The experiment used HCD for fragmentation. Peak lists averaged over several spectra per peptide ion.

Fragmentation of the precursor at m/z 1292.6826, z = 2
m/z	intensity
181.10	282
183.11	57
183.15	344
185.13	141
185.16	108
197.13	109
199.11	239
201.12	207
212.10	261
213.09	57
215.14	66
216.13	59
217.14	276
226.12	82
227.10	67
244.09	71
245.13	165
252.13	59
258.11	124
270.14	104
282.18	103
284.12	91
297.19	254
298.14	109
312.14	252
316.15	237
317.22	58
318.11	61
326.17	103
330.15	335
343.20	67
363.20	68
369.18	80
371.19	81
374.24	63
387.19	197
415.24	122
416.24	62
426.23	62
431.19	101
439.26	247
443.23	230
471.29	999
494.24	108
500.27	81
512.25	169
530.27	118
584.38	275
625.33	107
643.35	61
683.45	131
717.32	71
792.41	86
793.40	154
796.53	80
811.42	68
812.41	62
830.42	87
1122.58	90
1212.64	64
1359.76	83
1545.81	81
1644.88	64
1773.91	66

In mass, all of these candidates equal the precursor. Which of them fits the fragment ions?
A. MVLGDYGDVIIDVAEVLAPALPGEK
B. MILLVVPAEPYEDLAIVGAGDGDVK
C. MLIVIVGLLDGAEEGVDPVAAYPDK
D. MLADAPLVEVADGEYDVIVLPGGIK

Final answer: D, MLADAPLVEVADGEYDVIVLPGGIK.

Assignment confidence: confident, 99%
Assignments:
471.29	y5+
217.14	a2+
584.38	y6+
212.10	internal PGG
439.26	internal PLVE
245.13	b2+
683.45	y7+
258.11	internal ADA
282.18	internal APL
431.19	b4+
284.12	internal DAP
1359.76	y13+
371.19	internal LADA
1545.81	y15+
796.53	y8+
244.09	internal ADG
811.42	b8+
1773.91	y17+
1644.88	y16+
374.24	y4+
812.41	b8+ iso1
643.35	y12-NH3++
317.22	y3+